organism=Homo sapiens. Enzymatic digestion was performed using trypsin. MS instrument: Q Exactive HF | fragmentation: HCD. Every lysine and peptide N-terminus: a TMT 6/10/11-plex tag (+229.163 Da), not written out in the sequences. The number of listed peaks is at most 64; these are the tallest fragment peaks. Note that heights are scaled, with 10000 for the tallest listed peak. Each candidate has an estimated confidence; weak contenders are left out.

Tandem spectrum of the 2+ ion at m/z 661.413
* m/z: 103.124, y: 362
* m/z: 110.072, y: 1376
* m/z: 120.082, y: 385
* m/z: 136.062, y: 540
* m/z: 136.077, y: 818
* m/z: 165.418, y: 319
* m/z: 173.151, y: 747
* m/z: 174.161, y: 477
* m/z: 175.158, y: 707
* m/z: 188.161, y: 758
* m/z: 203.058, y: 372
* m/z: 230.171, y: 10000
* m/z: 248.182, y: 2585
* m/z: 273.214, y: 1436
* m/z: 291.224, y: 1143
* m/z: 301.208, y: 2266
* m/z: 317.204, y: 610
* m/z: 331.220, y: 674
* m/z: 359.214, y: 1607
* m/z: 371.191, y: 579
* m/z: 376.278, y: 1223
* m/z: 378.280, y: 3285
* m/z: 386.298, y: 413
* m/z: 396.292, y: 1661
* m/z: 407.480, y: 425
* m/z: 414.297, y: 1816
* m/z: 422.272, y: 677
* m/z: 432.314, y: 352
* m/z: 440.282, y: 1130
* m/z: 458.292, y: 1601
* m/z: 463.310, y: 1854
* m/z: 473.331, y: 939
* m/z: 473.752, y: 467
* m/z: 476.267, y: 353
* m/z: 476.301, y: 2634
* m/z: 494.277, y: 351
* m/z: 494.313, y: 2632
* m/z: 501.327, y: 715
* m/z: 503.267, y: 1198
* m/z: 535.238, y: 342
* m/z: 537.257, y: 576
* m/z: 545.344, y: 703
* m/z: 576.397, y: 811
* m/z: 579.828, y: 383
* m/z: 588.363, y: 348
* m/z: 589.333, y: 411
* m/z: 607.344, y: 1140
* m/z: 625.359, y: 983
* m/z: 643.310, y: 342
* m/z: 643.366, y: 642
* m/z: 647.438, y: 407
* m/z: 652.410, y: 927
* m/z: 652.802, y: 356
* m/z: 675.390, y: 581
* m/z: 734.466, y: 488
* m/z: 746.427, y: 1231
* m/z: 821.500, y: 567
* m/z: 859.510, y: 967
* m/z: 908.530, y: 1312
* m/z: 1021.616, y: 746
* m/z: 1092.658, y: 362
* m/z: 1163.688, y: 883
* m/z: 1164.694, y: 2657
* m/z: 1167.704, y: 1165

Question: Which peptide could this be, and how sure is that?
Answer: AISSSAISK
Match confidence: 99%

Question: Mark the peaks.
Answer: {"230.171": "tag ion", "273.214": "a1", "301.208": "b1", "376.278": "y1", "386.298": "a2", "414.297": "b2", "463.310": "y2", "473.331": "a3", "501.327": "b3", "576.397": "y3", "588.363": "b4", "647.438": "y4", "652.410": "prec-H2O++", "675.390": "b5", "734.466": "y5", "746.427": "b6", "821.500": "y6", "859.510": "b7", "908.530": "y7", "1021.616": "y8"}